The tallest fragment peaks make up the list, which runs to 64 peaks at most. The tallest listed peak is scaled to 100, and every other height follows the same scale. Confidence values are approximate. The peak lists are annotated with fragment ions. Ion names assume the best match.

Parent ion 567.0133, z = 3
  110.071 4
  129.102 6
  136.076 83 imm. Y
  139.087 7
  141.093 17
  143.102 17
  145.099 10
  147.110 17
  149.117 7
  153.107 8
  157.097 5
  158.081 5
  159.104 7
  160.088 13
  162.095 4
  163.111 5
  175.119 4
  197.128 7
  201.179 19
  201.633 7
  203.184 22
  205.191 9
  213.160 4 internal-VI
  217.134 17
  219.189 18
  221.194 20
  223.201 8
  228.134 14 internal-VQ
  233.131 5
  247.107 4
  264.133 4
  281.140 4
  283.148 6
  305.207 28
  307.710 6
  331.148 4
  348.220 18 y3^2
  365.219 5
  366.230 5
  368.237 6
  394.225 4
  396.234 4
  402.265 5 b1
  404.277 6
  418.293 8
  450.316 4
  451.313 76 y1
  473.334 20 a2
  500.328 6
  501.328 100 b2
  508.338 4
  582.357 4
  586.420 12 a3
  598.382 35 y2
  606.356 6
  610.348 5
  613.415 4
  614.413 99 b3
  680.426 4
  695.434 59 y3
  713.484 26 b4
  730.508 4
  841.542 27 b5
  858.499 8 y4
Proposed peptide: (+304.21)-PVIVQYPFK(+304.21) (prob. 0.99)
Formula: C69[13C]14H131N17[15N]2O18 | Precursor mass error: -8.8 ppm | Explained intensity: 59% | Backbone bonds with an ion: 8 of 8 | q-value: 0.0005 | Observed mass: 1698.018 Da | Stretches of unproven order: none

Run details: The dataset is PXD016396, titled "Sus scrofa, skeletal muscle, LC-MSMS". The sample under study is from Sus scrofa domesticus. Sample conditions: run type: fraction series; strain: Duroc x Landrace x Large White crossbred; material: longissimus dorsi skeletal muscle; multiplexed diets: control (1.31% lysine), lysine deficiency (0.83% lysine), lysine rescue, pooled reference; fraction: 10. Digestion enzyme: trypsin. Which instrument and fragmentation? Orbitrap Fusion and HCD.